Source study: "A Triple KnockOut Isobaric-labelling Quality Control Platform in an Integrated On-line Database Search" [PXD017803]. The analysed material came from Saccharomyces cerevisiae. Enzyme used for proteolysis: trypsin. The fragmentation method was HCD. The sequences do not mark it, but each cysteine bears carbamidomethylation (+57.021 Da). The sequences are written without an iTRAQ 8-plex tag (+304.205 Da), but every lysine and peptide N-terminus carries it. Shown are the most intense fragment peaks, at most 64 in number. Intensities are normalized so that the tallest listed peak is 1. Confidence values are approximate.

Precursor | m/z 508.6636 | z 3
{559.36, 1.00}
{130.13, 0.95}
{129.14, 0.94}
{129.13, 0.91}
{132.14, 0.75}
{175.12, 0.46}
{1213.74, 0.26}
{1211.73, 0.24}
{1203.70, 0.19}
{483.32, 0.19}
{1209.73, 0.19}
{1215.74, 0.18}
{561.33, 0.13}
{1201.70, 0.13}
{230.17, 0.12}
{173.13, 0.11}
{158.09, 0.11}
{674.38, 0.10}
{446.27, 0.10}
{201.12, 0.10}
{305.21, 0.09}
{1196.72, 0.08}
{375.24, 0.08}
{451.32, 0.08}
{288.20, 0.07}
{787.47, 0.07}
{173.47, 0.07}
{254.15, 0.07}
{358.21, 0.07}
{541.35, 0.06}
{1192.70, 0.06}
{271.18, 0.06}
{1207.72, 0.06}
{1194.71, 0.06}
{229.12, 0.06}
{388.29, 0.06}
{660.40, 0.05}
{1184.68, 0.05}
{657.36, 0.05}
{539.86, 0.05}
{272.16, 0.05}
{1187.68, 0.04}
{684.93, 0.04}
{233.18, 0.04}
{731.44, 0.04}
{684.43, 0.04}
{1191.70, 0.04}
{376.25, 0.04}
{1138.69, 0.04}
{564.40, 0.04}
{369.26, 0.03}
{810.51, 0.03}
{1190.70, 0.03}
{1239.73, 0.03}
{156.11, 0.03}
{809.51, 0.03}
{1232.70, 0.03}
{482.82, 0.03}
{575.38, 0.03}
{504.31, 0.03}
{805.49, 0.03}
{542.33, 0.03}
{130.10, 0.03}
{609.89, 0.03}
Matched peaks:
158.09 y1-NH3
175.12 y1
254.15 internal LAS-H2O
271.18 y2-NH3
272.16 internal LAS
288.20 y2
305.21 cleaved tag
358.21 y3-NH3
369.26 b1²⁺
375.24 y3
446.27 y4
483.32 b3²⁺
539.86 b4²⁺
541.35 y5-H2O
542.33 y5-NH3
559.36 y5
575.38 b5²⁺
609.89 b6-H2O²⁺
657.36 y6-NH3
674.38 y6
787.47 y7
Call: KIDLASIR (99%)
Mods: only the fixed ones
Formula: C54[13C]14H122N18[15N]2O18
Share of listed intensity explained: 30%
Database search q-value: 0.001
Neutral mass: 1522.969 Da